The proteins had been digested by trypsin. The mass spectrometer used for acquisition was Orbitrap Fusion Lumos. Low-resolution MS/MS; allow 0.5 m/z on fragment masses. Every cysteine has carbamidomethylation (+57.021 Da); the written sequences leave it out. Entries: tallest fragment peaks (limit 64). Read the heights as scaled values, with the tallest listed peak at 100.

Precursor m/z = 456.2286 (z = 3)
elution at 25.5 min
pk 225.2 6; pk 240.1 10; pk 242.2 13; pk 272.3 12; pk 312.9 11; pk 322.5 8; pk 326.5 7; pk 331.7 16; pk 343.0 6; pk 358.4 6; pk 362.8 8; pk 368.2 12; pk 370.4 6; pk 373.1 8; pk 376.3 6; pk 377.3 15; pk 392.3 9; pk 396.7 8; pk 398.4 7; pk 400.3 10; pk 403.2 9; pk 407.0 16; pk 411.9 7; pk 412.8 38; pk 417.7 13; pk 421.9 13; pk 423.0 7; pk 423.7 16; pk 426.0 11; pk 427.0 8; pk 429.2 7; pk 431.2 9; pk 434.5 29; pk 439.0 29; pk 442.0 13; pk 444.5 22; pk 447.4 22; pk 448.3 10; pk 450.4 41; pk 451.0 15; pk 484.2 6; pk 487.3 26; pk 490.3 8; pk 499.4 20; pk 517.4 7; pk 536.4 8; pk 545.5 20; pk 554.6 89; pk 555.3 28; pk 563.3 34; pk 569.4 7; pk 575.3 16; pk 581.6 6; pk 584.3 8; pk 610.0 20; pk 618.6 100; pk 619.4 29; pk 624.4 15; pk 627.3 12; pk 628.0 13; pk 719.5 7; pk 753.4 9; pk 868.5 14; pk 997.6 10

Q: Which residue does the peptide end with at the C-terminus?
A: Arginine (R)

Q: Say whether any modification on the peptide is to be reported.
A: Modifications to report: none.

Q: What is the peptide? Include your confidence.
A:
#1 IQQEDEHSKPR, probability 0.99

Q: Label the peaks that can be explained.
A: 618.6 -> y10-H2O 2+ | 450.4 -> precursor-H2O 3+ | 412.8 -> y10-H2O 3+ | 563.3 -> y9 2+ | 487.3 -> y4 | 499.4 -> b4 or y8 2+ | 377.3 -> y6 2+ | 624.4 -> y5 | 868.5 -> y7 | 242.2 -> b2 | 272.3 -> y2 | 627.3 -> y10 2+ | 312.9 -> y5 2+ | 400.3 -> y3 | 997.6 -> y8 | 753.4 -> y6 | 225.2 -> b2-NH3 | 484.2 -> b8 2+

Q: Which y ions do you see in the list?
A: y2, y3, y4, y5, y6, y7, y8, y9 and y10.

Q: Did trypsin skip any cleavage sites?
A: It has none.

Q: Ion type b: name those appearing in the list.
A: b2 and b8.